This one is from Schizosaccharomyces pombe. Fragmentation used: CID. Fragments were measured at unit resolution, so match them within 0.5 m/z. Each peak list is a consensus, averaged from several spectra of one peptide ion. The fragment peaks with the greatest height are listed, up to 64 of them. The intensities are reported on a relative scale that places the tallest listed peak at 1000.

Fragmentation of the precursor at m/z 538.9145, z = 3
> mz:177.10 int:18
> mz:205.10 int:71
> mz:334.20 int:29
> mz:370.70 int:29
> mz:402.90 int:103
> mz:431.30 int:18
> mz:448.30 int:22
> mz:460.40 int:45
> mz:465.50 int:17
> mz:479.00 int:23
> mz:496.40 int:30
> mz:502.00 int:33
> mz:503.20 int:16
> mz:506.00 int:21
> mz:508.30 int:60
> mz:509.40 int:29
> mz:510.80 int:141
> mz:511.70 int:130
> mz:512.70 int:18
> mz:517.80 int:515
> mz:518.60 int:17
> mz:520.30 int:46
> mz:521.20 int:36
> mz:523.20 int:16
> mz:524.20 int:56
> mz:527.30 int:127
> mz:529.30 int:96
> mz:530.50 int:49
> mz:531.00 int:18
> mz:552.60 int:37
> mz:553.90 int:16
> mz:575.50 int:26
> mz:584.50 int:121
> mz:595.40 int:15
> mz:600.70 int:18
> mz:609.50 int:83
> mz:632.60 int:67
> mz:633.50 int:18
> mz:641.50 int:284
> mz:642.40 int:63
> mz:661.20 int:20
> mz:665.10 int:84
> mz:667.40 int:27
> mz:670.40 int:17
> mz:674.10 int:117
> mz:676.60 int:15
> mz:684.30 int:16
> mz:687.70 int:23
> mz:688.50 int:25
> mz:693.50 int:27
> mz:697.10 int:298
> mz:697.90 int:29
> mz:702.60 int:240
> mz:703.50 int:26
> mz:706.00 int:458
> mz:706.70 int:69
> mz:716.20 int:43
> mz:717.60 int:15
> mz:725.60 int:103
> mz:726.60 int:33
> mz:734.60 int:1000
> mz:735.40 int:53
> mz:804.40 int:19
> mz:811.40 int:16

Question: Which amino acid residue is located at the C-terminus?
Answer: K (lysine).

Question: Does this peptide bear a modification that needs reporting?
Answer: Yes, the peptide is modified: oxidation on M9 and oxidation on M12.

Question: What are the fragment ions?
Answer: {"y4": 520.30, "y5 +M(ox)": 667.40, "y6++ +H": 402.90, "y7++ +D": 460.40, "y8++ +T": 510.80, "y9++ +F": 584.50, "y10++ +N": 641.50, "y11++ +E": 706.00, "y12++ +G": 734.60, "b2 +FG": 205.10, "b4 +EN": 448.30, "y11-H2O++": 697.10}

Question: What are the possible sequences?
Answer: FGENFTDHM(ox)LIM(ox)K
Confidence in the match: 99%

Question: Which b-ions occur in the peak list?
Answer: b2 and b4.